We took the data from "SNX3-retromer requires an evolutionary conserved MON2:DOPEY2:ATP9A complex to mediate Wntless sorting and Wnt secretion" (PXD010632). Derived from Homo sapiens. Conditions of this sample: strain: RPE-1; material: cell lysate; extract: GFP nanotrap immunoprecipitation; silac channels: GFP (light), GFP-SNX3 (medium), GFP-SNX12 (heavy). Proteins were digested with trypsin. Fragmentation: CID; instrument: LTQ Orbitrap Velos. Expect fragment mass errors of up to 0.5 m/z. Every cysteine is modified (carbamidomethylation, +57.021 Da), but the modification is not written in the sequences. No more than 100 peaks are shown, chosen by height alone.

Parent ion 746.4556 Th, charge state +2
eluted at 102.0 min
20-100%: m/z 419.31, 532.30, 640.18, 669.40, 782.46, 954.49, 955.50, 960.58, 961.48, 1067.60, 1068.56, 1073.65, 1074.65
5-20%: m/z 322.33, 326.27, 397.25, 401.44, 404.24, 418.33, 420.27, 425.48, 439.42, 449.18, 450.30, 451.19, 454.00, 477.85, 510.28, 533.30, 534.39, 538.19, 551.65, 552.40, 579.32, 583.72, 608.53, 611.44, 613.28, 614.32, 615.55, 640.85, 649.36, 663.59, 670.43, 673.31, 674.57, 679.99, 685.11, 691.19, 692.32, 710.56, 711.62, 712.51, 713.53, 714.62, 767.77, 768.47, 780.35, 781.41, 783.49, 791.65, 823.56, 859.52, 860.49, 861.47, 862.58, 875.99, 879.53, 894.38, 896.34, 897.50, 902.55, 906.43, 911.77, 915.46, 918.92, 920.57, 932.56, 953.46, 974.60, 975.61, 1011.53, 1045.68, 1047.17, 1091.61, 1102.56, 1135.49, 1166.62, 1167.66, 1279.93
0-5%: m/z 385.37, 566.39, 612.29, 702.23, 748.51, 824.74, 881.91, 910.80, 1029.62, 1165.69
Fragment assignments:
y2 +HR[Label:13C(6)15N(4)]: 322.33
y3 +P: 419.31
y4 +I: 532.30
y5 +H: 669.40
y6 +L: 782.46
y7 +D: 897.50
y8 +G: 954.49
y8^2+: 477.85
y9 +L: 1067.60
y9^2+: 534.39
y10 +V: 1166.62
y11^2+ +L: 640.18
b3 +LVL: 326.27
b7: 710.56
b8 +L: 823.56
b9 +H: 960.58
b10 +I: 1073.65
y7-18: 879.53
a4: 397.25
a9: 932.56
a10: 1045.68
y3 isotope: 420.27
y4 isotope: 533.30
y5 isotope: 670.43
b7 isotope: 711.62
y6 isotope: 783.49
b8 isotope: 824.74
y8 isotope: 955.50
b9 isotope: 961.48
y9 isotope: 1068.56
b10 isotope: 1074.65
y10 isotope: 1167.66
Proposed peptides:
1. LVLVLGDLHIPHR[Label:13C(6)15N(4)] (confidence 0.99)
Modified residues: a heavy SILAC label on R13
Precursor mass error: +0.4 ppm
Bond coverage: 10 of 12
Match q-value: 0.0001
Protein: Vacuolar protein sorting-associated protein 29 (VPS29, Q9UBQ0)
Location: 2-14
Protein's organism: Homo sapiens
Neutral mass: 1490.897 Da